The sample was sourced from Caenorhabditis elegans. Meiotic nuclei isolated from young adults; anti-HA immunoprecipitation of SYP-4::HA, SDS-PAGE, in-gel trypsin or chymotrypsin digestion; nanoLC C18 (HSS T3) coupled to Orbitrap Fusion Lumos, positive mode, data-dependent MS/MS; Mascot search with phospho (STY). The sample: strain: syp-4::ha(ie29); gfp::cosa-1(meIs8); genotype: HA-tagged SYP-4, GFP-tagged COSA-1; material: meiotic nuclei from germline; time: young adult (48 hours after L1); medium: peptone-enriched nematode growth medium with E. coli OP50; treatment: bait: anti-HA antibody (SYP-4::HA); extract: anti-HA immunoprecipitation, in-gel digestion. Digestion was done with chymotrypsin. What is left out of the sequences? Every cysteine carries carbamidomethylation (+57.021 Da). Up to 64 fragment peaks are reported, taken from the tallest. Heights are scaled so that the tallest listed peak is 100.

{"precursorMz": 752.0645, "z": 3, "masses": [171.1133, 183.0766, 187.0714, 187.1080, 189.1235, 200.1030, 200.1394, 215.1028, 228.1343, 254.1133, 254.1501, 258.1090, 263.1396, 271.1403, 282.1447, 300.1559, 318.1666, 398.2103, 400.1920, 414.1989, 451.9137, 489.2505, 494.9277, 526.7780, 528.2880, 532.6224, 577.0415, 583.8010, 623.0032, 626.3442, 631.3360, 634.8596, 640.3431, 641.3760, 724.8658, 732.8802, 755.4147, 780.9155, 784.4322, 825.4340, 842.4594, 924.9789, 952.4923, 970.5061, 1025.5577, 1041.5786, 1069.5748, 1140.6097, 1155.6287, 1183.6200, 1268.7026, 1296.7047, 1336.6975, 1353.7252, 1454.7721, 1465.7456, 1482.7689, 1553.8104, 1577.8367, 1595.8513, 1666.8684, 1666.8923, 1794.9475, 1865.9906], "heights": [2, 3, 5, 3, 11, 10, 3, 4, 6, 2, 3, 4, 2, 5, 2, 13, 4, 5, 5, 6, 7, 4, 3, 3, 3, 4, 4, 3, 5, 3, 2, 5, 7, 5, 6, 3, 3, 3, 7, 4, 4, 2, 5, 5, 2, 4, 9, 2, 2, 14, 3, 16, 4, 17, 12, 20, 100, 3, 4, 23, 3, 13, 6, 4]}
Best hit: RNEKINNTVNLGEIAQAAEGL
Confidence: near certain, 99%
Mods: none | Elemental formula: C94H160N30O34 | Precursor error: +0.2 ppm | Share of listed intensity explained: 80% | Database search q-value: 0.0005 | Residues whose order the peaks leave open: R1-E3, N7-T8, G20-L21
Explained peaks: y2-H2O+ (171.1133), internal GE (187.0714), y2+ (189.1235), internal AQ (200.1030), internal IN-CO (200.1394), internal IN (228.1343), internal AEG (258.1090), internal AQA (271.1403), y3-H2O+ (300.1559), y3+ (318.1666), b3+ (400.1920), internal NLGE (414.1989), b9-NH3++ (526.7780), b4+ (528.2880), b10-NH3++ (583.8010), b11-NH3++ (640.3431), b5+ (641.3760), b13-H2O++ (732.8802), b6+ (755.4147), b15-NH3++ (825.4340), b17-NH3++ (924.9789), b8-H2O+ (952.4923), b8+ (970.5061), a9+ (1041.5786), b9+ (1069.5748), a10+ (1155.6287), b10+ (1183.6200), a11+ (1268.7026), b11+ (1296.7047), b12-NH3+ (1336.6975), b12+ (1353.7252), a13+ (1454.7721), b13-NH3+ (1465.7456), b13+ (1482.7689), b14-H2O+ (1577.8367), b14+ (1595.8513), b15+ (1666.8923), b16+ (1794.9475), b17+ (1865.9906)